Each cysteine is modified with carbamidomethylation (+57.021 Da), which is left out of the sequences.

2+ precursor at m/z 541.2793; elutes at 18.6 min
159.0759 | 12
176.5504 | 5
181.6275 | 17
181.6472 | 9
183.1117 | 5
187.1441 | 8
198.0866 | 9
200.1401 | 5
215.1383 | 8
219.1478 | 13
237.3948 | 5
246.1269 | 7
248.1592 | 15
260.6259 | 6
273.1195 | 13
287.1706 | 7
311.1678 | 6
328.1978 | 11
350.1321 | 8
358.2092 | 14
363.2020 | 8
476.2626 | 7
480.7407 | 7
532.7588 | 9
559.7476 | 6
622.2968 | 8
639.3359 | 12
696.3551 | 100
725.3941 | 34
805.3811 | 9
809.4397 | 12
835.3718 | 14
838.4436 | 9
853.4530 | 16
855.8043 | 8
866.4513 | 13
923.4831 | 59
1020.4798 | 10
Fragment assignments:
* 248.1592 = y2 +TK
* 476.2626 = y4 +EV
* 639.3359 = y5 +Y
* 696.3551 = y6 +G
* 809.4397 = y7 +I
* 866.4513 = y8 +G
* 923.4831 = y9 +G
* 159.0759 = b2 +AS
* 273.1195 = b4 +GG
* 622.2968 = y5-NH3
* 311.1678 = y5-H2O 2+
* 198.0866 = b3-H2O
* 532.7588 = p-NH3 2+
* 350.1321 = GYE internal
Matches:
1) ASGGIGYEVTK (99%)
Modified residues: none | Elemental formula: C47H76N12O17 | Share of listed intensity explained: 54% | Bond coverage: 7 of 10 | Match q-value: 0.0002 | Source protein: NADPH-dependent 1-acyldihydroxyacetone phosphate reductase (AYR1, P40471) | Location: 17-27 | Organism: Saccharomyces cerevisiae | Residues whose order the peaks leave open: A1-S2, E8-V9, T10-K11

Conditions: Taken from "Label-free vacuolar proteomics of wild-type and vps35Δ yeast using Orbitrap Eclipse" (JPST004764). The sample analysed here came from Saccharomyces cerevisiae. Vacuole isolation from stationary-phase cells; digestion with the Preomics iST kit; label-free DDA on an Orbitrap Eclipse with FAIMS (-45/-65 V); Proteome Discoverer search against UniProt yeast, 1% FDR. Experimental condition: strain: BY4741; material: isolated vacuoles; genotype: wild type; time: stationary phase. The protease here was trypsin. Peptides were fragmented with HCD and the spectra were recorded on Orbitrap Eclipse.